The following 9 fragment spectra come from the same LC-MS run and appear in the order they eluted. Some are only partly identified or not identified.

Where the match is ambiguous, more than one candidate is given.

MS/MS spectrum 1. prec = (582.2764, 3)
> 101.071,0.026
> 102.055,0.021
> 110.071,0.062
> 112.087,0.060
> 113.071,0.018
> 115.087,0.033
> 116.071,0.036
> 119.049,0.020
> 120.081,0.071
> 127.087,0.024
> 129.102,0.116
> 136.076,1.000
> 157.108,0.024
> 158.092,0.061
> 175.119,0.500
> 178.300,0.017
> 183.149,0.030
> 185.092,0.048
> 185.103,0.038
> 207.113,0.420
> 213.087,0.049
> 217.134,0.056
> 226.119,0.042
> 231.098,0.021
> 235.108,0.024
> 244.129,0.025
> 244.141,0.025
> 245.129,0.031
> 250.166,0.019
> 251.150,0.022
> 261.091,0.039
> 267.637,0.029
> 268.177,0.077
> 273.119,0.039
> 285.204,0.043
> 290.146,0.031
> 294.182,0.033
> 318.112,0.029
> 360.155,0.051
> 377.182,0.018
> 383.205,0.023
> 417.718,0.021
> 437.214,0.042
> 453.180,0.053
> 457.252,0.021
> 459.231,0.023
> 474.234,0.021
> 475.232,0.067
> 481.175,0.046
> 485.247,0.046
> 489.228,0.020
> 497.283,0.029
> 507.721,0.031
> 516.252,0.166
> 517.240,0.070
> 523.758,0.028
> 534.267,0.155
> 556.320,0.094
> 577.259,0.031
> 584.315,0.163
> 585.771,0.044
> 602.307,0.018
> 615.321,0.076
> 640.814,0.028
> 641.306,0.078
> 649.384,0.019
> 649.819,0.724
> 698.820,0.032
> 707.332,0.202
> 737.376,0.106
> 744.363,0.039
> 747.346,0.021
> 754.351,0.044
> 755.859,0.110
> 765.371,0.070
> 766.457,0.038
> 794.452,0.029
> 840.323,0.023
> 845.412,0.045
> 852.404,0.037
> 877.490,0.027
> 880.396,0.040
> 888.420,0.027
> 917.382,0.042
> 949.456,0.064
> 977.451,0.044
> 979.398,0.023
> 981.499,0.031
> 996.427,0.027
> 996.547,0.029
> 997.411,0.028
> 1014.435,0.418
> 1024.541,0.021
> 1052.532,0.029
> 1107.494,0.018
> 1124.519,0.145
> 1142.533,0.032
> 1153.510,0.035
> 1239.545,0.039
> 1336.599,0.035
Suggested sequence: AYPDKRPM[Dioxidation]GYPFDR (fairly confident, 90%)
Peak annotations: 175.119 is y1, 290.146 is y2, 437.214 is y3, 534.267 is y4, 267.637 is y4++, 754.351 is y6, 917.382 is y7, 1014.435 is y8, 507.721 is y8++, 585.771 is y9++, 649.819 is y10++, 707.332 is y11++, 755.859 is y12++, 235.108 is b2, 157.108 is y1-H2O, 158.092 is y1-NH3, 273.119 is y2-NH3, 516.252 is y4-H2O, 517.240 is y4-NH3, 996.427 is y8-H2O, 997.411 is y8-NH3, 1153.510 is y9-NH3, 577.259 is y9-NH3++, 640.814 is y10-H2O++, 641.306 is y10-NH3++, 698.820 is y11-NH3++, 747.346 is y12-NH3++, 207.113 is a2, 185.092 is internal PD-CO, 213.087 is internal PD, 217.134 is internal PF-CO, 244.129 is internal DK, 245.129 is internal PF, 261.091 is internal PM[Dioxidation], 285.204 is internal KR, 318.112 is internal PM[Dioxidation]G, 360.155 is internal PFD, 481.175 is internal PM[Dioxidation]GY, 497.283 is internal PDKR, 112.087 is imm. R-NH3, 120.081 is imm. F, 136.076 is imm. Y

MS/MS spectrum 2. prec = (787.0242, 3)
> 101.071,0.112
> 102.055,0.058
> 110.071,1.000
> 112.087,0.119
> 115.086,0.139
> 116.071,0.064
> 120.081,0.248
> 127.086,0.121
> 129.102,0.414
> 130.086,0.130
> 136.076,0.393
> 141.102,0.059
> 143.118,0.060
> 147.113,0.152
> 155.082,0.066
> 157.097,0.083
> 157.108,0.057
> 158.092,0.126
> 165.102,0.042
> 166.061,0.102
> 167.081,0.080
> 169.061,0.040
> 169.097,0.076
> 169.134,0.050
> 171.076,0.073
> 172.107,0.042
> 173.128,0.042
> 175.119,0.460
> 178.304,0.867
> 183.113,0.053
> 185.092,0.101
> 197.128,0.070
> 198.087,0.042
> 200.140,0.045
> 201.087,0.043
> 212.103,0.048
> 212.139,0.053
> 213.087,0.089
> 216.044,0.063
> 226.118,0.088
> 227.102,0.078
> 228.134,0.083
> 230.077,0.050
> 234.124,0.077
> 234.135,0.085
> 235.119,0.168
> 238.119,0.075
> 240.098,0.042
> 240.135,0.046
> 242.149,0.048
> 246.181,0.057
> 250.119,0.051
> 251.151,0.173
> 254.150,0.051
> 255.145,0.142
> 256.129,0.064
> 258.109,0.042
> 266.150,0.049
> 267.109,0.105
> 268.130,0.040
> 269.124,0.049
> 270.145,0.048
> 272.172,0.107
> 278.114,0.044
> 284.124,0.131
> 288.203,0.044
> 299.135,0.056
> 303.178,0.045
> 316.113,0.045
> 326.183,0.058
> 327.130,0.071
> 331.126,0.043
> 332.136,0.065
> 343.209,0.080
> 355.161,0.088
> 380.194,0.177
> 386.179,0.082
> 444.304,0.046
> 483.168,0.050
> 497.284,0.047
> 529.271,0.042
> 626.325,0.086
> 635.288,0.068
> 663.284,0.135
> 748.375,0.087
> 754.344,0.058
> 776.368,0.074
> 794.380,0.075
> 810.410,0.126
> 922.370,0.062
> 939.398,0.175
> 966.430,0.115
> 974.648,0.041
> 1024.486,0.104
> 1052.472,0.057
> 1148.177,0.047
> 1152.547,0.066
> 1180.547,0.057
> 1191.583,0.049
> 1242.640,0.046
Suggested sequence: HPDNLRM[Oxidation]DGDFYAPSPGEAPR via the M+1 peak (fairly confident, 90%)
Peak annotations: 175.119 is y1, 272.172 is y2, 343.209 is y3, 172.107 is y3++, 529.271 is y5, 626.325 is y6, 810.410 is y8, 1191.583 is y11, 235.119 is b2, 157.108 is y1-H2O, 158.092 is y1-NH3, 255.145 is y2-NH3, 326.183 is y3-NH3, 332.136 is b3-H2O, 238.119 is internal APS-H2O, 240.098 is internal GEA-H2O, 256.129 is internal APS, 258.109 is internal GEA, 284.124 is internal PGE, 327.130 is internal PDN, 355.161 is internal PGEA, 102.055 is imm. E, 110.071 is imm. H, 112.087 is imm. R-NH3, 120.081 is imm. F, 136.076 is imm. Y

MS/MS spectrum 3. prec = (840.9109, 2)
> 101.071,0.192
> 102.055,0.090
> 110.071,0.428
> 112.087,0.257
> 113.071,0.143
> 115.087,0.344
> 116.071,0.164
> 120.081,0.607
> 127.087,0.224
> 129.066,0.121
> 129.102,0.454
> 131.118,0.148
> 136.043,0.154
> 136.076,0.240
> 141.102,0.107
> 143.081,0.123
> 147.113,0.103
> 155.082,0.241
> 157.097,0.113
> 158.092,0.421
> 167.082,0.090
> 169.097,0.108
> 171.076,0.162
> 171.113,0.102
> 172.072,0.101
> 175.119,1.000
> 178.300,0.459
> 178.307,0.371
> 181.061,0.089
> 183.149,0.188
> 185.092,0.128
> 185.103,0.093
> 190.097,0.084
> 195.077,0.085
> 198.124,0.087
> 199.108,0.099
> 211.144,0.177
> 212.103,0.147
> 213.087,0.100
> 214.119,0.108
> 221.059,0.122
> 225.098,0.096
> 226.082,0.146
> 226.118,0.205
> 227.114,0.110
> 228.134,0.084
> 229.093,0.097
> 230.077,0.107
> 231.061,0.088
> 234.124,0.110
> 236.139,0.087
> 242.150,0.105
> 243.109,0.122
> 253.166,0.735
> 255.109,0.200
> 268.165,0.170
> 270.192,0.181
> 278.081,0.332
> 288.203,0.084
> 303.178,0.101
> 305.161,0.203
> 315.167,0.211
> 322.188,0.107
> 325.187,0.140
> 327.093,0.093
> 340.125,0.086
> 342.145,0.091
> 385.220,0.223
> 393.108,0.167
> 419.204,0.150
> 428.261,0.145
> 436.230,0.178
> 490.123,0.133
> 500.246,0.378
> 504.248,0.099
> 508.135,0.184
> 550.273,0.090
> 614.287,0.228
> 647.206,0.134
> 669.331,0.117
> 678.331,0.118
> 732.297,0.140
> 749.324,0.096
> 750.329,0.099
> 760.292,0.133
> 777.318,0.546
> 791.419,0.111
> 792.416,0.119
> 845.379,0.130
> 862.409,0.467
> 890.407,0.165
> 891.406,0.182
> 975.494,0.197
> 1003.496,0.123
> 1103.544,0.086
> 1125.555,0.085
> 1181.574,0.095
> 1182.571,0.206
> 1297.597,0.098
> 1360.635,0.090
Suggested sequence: LRDDGGM[Dioxidation]ILQNNFR (fairly confident, 90%)
Peak annotations: 175.119 is y1, 322.188 is y2, 436.230 is y3, 550.273 is y4, 678.331 is y5, 791.419 is y6, 1181.574 is y10, 270.192 is b2, 385.220 is b3, 500.246 is b4, 614.287 is b6, 777.318 is b7, 890.407 is b8, 1003.496 is b9, 158.092 is y1-NH3, 305.161 is y2-NH3, 419.204 is y3-NH3, 253.166 is b2-NH3, 760.292 is b7-NH3, 749.324 is a7, 862.409 is a8, 975.494 is a9, 230.077 is internal DGG, 278.081 is internal GGM[Dioxidation], 393.108 is internal DGGM[Dioxidation], 101.071 is imm. Q, 112.087 is imm. R-NH3, 120.081 is imm. F, 891.406 is b8 iso1

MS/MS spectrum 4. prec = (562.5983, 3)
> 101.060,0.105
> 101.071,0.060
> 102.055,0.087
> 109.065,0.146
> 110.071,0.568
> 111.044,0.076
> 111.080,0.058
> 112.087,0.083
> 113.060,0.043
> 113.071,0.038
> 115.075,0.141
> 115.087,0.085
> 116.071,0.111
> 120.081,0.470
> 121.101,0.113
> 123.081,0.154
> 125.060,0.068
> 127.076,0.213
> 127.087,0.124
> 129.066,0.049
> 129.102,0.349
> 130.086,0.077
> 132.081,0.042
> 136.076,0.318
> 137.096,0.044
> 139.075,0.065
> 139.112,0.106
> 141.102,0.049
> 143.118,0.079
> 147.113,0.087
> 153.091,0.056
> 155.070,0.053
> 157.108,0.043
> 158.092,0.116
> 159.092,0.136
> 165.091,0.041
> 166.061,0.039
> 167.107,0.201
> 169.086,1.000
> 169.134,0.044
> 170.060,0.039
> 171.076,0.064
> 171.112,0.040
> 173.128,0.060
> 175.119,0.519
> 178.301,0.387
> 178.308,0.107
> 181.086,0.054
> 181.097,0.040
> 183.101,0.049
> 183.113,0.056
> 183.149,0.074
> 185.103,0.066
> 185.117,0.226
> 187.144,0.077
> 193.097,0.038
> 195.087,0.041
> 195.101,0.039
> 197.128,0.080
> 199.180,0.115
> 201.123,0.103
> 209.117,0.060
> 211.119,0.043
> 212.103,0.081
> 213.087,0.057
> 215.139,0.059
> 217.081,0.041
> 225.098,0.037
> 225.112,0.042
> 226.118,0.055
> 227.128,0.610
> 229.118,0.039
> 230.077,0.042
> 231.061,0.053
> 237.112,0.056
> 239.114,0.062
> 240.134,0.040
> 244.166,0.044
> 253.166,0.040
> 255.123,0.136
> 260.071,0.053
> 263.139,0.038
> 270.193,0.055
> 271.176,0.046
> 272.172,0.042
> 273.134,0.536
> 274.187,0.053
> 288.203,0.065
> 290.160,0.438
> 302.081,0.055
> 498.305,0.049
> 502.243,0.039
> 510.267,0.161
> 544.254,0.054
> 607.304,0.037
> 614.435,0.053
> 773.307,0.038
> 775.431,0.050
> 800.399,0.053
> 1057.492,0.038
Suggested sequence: IDEDRAADM[Dioxidation]FTTLR (tentative, 40%)
Peak annotations: 175.119 is y1, 288.203 is y2, 800.399 is y6, 1057.492 is y9, 607.304 is y10++, 229.118 is b2, 157.108 is y1-H2O, 158.092 is y1-NH3, 270.193 is y2-H2O, 271.176 is y2-NH3, 201.123 is a2, 102.055 is imm. E, 112.087 is imm. R-NH3, 120.081 is imm. F

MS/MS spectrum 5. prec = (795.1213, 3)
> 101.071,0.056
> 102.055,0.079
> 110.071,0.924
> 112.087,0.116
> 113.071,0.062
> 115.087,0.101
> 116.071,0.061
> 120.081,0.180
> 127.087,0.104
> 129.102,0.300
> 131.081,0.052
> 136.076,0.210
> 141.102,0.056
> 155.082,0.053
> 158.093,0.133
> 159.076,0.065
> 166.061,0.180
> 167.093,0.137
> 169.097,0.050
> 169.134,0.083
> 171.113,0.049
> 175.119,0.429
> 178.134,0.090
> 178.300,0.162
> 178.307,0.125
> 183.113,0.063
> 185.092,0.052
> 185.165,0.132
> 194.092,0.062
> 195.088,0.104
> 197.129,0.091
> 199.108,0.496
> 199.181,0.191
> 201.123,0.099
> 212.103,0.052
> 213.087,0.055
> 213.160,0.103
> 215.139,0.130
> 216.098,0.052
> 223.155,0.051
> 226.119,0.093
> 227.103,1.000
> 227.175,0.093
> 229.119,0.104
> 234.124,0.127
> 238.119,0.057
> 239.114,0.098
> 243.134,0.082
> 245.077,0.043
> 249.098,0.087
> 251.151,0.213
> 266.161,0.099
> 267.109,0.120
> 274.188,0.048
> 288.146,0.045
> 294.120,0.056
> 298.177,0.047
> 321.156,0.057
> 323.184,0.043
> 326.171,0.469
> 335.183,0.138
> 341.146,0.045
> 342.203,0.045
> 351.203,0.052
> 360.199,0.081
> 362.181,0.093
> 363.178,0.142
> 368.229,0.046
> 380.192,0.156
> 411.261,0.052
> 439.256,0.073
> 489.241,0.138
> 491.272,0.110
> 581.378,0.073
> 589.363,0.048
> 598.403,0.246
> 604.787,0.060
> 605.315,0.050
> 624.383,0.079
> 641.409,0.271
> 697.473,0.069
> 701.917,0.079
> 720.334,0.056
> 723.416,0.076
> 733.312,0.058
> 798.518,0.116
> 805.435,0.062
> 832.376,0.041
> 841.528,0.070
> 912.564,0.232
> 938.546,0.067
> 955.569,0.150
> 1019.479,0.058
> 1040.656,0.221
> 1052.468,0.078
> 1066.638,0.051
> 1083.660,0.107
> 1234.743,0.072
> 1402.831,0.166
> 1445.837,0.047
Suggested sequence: unidentified

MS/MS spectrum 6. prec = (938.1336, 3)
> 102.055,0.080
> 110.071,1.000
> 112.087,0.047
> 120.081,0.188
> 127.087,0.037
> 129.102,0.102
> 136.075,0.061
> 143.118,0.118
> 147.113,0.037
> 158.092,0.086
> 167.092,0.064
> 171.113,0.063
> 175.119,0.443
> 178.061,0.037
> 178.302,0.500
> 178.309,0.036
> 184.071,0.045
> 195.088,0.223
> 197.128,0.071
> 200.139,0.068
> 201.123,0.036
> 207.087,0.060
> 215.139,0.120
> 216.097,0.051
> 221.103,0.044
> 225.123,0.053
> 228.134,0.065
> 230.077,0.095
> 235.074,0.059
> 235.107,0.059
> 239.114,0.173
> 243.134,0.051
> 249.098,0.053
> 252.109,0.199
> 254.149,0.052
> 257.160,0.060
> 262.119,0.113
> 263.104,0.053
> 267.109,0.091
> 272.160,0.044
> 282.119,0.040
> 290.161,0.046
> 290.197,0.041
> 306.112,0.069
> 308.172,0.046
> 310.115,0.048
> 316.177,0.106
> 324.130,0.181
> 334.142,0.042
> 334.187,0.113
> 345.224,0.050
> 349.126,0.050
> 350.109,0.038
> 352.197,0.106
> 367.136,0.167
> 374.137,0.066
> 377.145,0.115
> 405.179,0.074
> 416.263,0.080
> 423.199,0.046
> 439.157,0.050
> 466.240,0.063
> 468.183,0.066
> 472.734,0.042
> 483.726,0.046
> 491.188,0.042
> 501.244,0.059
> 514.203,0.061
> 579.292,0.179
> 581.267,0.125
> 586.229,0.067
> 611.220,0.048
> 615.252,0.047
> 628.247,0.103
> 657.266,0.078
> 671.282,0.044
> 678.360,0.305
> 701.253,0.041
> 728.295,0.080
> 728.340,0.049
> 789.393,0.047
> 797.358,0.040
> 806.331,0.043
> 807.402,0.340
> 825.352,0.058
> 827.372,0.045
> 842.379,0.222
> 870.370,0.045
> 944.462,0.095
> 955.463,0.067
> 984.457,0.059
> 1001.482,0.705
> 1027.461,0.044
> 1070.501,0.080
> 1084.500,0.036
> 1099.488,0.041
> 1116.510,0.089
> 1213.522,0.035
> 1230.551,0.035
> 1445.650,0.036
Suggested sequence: LTHNDFNIEIGITNNNGHEVMATVR via the M+3 peak (leaning, 75%); alternatively LTHNDFNIEIGITNNN[Deamidated]GHEVMATVR via the M+2 peak (doubtful, 10%)
The extra dalton could be deamidation or an isotope peak.
Peak annotations for the leading candidate: 175.119 is y1, 215.139 is b2, 352.197 is b3, 466.240 is b4, 581.267 is b5, 728.340 is b6, 842.379 is b7, 955.463 is b8, 1084.500 is b9, 158.092 is y1-NH3, 257.160 is y2-NH3, 197.128 is b2-H2O, 334.187 is b3-H2O, 825.352 is b7-NH3, 254.149 is internal GIT-H2O, 272.160 is internal GIT, 324.130 is internal GHE, 367.136 is internal HND, 377.145 is internal NDF, 423.199 is internal GHEV, 468.183 is internal THND, 491.188 is internal NDFN, 514.203 is internal HNDF, 102.055 is imm. E, 110.071 is imm. H, 112.087 is imm. R-NH3, 120.081 is imm. F

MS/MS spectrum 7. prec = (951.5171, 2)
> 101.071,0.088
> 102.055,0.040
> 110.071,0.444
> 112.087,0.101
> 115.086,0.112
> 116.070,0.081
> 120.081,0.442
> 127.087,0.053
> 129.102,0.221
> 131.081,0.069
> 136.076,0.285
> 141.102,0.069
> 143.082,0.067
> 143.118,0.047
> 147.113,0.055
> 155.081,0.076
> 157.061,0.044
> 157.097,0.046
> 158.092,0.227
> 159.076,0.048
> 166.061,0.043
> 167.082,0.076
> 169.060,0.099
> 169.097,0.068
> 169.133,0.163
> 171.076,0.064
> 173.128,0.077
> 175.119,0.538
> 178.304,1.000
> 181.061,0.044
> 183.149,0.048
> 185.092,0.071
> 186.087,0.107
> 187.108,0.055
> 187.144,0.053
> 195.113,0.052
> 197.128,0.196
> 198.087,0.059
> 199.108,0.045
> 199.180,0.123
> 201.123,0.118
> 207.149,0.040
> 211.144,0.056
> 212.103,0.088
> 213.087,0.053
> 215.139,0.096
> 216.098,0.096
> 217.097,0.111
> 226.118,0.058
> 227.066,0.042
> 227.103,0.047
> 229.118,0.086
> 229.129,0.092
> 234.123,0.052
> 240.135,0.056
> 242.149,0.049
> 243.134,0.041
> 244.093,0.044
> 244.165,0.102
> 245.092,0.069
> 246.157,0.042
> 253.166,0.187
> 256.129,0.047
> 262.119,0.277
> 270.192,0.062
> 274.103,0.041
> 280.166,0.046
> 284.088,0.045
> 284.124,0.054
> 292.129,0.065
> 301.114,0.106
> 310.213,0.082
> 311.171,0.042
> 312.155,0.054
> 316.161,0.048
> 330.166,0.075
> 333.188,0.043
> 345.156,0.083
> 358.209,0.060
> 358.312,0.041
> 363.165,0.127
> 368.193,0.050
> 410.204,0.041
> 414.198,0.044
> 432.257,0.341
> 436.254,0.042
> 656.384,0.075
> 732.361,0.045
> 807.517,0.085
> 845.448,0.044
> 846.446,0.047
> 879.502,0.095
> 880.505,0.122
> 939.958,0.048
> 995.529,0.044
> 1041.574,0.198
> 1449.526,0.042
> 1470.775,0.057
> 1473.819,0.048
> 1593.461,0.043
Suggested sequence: FNTLDLRPVLGQDVSAR via the M+1 peak (confident, 99%)
Peak annotations: 175.119 is y1, 246.157 is y2, 333.188 is y3, 432.257 is y4, 732.361 is y7, 845.448 is y8, 1041.574 is y10, 262.119 is b2, 363.165 is b3, 158.092 is y1-NH3, 229.129 is y2-NH3, 316.161 is y3-NH3, 245.092 is b2-NH3, 345.156 is b3-H2O, 234.123 is a2, 301.114 is internal GQD, 310.213 is internal PVL, 312.155 is internal TLD-H2O, 330.166 is internal TLD, 414.198 is internal LGQD, 101.071 is imm. Q, 112.087 is imm. R-NH3, 120.081 is imm. F, 846.446 is y8 iso1

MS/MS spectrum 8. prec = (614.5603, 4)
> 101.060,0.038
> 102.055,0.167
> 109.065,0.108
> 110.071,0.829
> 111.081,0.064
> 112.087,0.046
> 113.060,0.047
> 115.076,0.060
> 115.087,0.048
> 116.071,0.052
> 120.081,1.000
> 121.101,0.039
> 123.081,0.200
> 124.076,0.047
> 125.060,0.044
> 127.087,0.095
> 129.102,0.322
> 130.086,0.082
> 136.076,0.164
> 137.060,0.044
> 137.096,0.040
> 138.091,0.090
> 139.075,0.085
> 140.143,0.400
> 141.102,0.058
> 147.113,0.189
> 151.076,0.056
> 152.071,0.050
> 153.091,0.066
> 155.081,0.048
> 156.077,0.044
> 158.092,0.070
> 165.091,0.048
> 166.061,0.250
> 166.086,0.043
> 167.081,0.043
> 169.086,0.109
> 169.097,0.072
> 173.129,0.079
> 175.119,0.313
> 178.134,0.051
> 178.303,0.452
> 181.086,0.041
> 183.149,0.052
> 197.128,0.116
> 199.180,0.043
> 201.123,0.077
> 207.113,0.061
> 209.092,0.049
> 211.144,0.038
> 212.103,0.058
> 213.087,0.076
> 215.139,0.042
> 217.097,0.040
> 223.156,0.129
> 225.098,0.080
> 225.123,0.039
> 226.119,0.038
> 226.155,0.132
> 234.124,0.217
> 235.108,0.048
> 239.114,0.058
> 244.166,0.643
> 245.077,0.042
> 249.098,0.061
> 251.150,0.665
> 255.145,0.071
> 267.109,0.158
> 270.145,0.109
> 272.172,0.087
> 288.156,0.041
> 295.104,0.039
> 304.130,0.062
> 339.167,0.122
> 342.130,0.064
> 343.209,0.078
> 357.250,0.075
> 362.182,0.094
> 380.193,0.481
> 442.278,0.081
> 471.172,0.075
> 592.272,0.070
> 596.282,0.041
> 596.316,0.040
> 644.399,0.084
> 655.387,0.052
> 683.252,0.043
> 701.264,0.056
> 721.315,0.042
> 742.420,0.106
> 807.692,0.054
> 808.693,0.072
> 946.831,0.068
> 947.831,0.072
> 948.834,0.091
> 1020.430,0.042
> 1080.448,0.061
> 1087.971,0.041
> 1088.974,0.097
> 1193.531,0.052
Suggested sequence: IHEPDEETELHSFVFSSLLPK via the M+1 peak (confident, 99%)
Peak annotations: 147.113 is y1, 244.166 is y2, 357.250 is y3, 644.399 is y6, 251.150 is b2, 380.193 is b3, 592.272 is b5, 721.315 is b6, 1080.448 is b9, 1193.531 is b10, 129.102 is y1-H2O, 130.086 is y1-NH3, 226.155 is y2-H2O, 362.182 is b3-H2O, 223.156 is a2, 270.145 is internal SSL-H2O, 288.156 is internal SSL, 342.130 is internal EPD, 471.172 is internal EPDE, 701.264 is internal PDEETE, 102.055 is imm. E, 110.071 is imm. H, 120.081 is imm. F

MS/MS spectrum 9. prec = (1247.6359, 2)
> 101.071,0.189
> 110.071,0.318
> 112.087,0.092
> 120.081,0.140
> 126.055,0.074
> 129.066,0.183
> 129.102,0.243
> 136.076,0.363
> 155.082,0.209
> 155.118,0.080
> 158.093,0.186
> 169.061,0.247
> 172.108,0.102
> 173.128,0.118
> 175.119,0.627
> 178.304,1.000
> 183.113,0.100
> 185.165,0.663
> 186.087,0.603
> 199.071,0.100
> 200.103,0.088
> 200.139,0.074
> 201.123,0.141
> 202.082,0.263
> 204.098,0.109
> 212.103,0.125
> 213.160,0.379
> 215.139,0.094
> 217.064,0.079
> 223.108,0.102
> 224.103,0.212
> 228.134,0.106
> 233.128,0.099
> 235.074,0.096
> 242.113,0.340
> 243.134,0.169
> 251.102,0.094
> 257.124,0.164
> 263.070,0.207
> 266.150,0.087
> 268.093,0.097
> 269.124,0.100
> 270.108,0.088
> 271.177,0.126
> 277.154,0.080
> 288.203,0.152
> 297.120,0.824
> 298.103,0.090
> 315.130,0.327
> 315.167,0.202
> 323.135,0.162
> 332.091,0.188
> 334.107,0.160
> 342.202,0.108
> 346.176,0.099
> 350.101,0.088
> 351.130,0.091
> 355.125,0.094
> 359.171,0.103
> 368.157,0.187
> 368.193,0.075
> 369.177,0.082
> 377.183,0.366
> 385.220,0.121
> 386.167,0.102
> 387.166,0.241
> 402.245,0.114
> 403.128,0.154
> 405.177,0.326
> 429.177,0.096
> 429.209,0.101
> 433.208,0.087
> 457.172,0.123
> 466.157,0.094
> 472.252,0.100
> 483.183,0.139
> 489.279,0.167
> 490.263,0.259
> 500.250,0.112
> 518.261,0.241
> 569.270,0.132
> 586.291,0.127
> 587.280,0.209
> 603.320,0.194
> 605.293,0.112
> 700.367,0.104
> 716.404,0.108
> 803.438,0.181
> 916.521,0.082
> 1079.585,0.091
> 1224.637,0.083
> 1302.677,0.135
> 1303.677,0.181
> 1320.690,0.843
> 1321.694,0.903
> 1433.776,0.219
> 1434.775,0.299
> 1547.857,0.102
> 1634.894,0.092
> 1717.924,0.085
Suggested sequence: VIEGQADM[Oxidation]SILPGSYLSINSNLR via the M+1 peak (confident, 98%)
Peak annotations: 175.119 is y1, 288.203 is y2, 402.245 is y3, 489.279 is y4, 603.320 is y5, 716.404 is y6, 803.438 is y7, 916.521 is y8, 1079.585 is y9, 1320.690 is y12, 1433.776 is y13, 213.160 is b2, 342.202 is b3, 158.093 is y1-NH3, 271.177 is y2-NH3, 385.220 is y3-NH3, 472.252 is y4-NH3, 586.291 is y5-NH3, 1302.677 is y12-H2O, 185.165 is a2, 224.103 is internal PGS-H2O, 242.113 is internal PGS, 257.124 is internal GQA, 297.120 is internal EGQ-H2O, 315.130 is internal EGQ, 315.167 is internal SIN, 332.091 is internal DM[Oxidation]S-H2O, 334.107 is internal ADM[Oxidation], 350.101 is internal DM[Oxidation]S, 386.167 is internal EGQA, 405.177 is internal PGSY, 429.209 is internal INSN, 518.261 is internal PGSYL, 605.293 is internal PGSYLS, 101.071 is imm. Q, 112.087 is imm. R-NH3, 136.076 is imm. Y, 1303.677 is y12-H2O iso1, 1321.694 is y12 iso1, 1434.775 is y13 iso1

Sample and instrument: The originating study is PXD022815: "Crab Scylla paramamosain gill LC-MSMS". Taxon: Scylla paramamosain. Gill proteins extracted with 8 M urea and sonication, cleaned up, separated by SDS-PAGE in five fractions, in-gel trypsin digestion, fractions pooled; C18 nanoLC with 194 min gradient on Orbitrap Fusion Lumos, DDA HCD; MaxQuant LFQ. Digestion protease: trypsin. The mass spectrometer used was Orbitrap Fusion Lumos, with HCD as the fragmentation method.